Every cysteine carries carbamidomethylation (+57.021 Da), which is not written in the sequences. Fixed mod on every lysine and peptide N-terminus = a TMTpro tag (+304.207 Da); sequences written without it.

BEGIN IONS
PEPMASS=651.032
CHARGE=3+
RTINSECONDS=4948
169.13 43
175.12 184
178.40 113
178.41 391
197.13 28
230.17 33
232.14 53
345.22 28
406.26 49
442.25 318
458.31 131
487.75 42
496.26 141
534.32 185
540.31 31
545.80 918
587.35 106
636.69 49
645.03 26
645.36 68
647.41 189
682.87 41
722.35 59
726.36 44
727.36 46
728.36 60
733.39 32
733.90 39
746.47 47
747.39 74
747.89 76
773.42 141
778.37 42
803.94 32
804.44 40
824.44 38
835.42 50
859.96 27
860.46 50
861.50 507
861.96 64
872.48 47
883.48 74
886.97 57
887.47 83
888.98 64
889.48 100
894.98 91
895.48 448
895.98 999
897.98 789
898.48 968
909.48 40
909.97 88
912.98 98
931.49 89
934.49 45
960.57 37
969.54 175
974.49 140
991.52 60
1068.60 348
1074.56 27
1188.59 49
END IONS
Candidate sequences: none found

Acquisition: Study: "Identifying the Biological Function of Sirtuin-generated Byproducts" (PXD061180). Source organism: Homo sapiens. Experimental condition: strain: HCT116; material: cell lysate; extract: soluble fraction after 48-58 °C heat gradient; multiplexed treatments: water control, O-acetyl-ADP-ribose, ADP-ribose, nicotinamide, NAD, AMP (1 mM each). The digesting enzyme was trypsin. For these measurements the instrument was Orbitrap Fusion Lumos and fragmentation was done by HCD.